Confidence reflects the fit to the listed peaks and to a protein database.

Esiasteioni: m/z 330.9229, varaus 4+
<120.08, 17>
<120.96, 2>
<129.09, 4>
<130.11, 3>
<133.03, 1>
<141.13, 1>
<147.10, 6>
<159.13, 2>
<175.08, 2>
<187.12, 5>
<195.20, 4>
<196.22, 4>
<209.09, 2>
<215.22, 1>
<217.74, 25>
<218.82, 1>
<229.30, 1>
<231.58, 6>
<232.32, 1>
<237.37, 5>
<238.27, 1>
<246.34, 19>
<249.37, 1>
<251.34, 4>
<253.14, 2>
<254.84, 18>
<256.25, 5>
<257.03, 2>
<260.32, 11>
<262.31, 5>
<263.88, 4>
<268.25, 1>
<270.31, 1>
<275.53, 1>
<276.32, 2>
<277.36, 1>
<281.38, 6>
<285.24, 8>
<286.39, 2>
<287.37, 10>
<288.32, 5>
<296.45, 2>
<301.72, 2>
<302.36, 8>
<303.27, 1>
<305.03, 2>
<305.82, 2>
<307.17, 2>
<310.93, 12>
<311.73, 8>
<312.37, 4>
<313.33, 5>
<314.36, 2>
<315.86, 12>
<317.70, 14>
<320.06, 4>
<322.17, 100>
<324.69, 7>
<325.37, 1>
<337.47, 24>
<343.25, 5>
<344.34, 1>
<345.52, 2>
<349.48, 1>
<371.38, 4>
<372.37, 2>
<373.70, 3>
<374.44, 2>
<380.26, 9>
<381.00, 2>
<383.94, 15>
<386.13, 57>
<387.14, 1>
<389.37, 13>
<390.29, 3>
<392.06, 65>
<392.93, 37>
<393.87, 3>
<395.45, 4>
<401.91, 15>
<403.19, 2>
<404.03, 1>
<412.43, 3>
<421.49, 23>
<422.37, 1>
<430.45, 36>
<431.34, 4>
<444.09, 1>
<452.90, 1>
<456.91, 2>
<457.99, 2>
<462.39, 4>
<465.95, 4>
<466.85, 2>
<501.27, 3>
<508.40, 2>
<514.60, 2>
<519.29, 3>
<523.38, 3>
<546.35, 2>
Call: FKDAGEFHTLR
Posterior probability: 99%
Formula: C60H89N17O17
Theoretical neutral mass: 1319.6622 Da
Precursor error: +0.2 ppm
Bond coverage: 6 of 10
Observed mass: 1319.662 Da
Order not fixed by the main ion series: D3-A4, F7-L10
Ions assigned: 120.08 = F immonium, 175.08 = y1, 260.32 = b5++, 276.32 = b2, 287.37 = y7+++, 315.86 = b6-H2O++, 337.47 = y5++, 389.37 = y3 or b7-H2O++, 392.06 = y10+++, 401.91 = y6++, 430.45 = y7++, 519.29 = b5

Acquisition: Species listed for the study: Bathymodiolus thermophilus and Bathymodiolus azoricus. Recorded for this sample: material: gill tissue. Digest: trypsin. The fragment scans are low resolution (about ±0.5 m/z).